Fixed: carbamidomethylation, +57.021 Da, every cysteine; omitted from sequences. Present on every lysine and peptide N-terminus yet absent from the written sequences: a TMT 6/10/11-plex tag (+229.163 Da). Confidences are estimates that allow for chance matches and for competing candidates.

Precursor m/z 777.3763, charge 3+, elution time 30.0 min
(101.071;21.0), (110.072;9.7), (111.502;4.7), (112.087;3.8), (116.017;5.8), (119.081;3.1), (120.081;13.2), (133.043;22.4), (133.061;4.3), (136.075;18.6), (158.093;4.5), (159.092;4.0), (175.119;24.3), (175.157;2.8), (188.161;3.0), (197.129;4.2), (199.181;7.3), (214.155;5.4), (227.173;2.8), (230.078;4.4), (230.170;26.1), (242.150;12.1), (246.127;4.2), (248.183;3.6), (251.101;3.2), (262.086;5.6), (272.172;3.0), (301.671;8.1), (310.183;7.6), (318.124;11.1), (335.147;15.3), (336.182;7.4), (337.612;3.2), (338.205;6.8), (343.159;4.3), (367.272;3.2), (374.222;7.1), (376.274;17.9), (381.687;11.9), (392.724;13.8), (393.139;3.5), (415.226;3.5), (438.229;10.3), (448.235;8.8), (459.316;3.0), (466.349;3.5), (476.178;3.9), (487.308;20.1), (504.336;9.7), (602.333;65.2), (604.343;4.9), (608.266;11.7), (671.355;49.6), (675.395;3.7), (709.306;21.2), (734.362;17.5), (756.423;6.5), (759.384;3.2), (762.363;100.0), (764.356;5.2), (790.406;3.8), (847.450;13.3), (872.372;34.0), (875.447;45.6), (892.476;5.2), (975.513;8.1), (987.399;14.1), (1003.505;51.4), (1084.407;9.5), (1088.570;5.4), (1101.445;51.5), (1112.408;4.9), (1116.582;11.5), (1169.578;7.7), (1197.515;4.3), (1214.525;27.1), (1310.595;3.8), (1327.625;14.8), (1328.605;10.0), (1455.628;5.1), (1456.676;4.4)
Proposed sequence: GSLDCIQLINDYTCICR
Chance of being right: 99%
Modified residues: only the fixed ones; Formula: C94[13C]4H161N26[15N]O32S3; Calculated mass: 2329.1068 Da; Matched intensity: 70%; Bonds covered: 15 of 16; Observed mass: 2329.107 Da
Marked peaks: b5 at 762.363, b4 at 602.333, y8 at 1101.445, b7 at 1003.505, b6 at 875.447, y6 at 872.372, y9 at 1214.525, intact tag at 230.170, y1 at 175.119, imm. C(cam) at 133.043, y5 at 709.306, imm. Q at 101.071, b3 at 487.308, imm. Y at 136.075, y2 at 335.147, y10 at 1327.625, y7 at 987.399, a6 at 847.450, internal-IQ at 242.150, y4 at 608.266, b8 at 1116.582, y2-NH3 at 318.124, y8-NH3 at 1084.407, y3 at 448.235, a7 at 975.513, internal-LI-CO at 199.181, b2 at 374.222, internal-TC at 262.086, internal-IQ-CO at 214.155, y1-NH3 at 158.093, internal-ND at 230.078, y9-NH3 at 1197.515, internal-IND at 343.159, internal-SLDC at 476.178, y10-NH3 at 1310.595, imm. R-NH3 at 112.087, internal-NDY at 393.139, a3 at 459.316, internal-LI at 227.173

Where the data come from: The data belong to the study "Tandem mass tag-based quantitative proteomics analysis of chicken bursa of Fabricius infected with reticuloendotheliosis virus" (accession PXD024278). The sample originates from Gallus gallus. Bursa ground in liquid nitrogen, TCA/acetone precipitation, SDS lysis, trypsin digestion, TMT labelling and pooling, high-pH reversed-phase fractionation into 6 fractions; nanoLC (EASY-nLC 1000) Q Exactive Plus DDA. Enzyme used for proteolysis: trypsin. MS instrument: Q Exactive Plus | fragmentation: HCD.